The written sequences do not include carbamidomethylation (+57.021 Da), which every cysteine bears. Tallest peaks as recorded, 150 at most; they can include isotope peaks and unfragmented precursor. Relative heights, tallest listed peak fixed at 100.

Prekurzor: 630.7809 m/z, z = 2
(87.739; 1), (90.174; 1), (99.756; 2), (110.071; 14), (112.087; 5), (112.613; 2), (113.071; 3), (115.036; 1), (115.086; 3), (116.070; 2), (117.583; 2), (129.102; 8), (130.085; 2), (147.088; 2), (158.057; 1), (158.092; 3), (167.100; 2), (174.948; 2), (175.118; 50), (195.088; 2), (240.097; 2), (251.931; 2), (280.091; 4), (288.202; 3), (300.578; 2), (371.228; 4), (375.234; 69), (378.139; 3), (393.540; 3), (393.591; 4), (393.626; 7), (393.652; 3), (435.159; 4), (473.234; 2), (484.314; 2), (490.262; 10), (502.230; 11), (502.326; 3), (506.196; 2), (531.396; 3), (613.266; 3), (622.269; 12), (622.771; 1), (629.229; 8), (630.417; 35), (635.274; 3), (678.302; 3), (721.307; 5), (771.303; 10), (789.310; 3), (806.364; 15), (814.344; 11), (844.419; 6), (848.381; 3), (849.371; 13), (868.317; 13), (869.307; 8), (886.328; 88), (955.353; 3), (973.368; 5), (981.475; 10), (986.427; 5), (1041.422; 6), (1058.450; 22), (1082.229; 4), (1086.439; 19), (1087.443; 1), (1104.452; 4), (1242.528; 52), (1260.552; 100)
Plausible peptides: {"QEHGAPEDSIR with a sodium ion in place of a proton (+21.982 Da); the site is not settled": "very likely, 90%"}
Marked peaks:
ion	m/z
Imm-H	110.071
Imm-R-17	112.087
y1-17	158.092
y1	175.118
internal HG	195.088
b2	280.091
y2	288.202
y3	375.234
b8-17(2+)	435.159
y4-17	473.234
y4	490.262
prec-17(2+)	622.269
prec-17(2+) isotope	622.771
b7	771.303
y8	844.419
b8-18	868.317
b8-17	869.307
b8	886.328
b9-18	955.353
b9	973.368
y9	981.475
a10	1058.450
b10	1086.439
b10 isotope	1087.443
prec	1260.552

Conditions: The sample material stems from Schistosoma mansoni. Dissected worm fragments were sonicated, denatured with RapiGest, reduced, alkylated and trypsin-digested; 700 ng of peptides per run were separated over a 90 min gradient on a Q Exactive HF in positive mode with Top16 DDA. Conditions of this sample: material: esophageal fragment of adult worm; time: adult, 45 days after mouse infection. Enzyme: trypsin. Instrument: Q Exactive HF.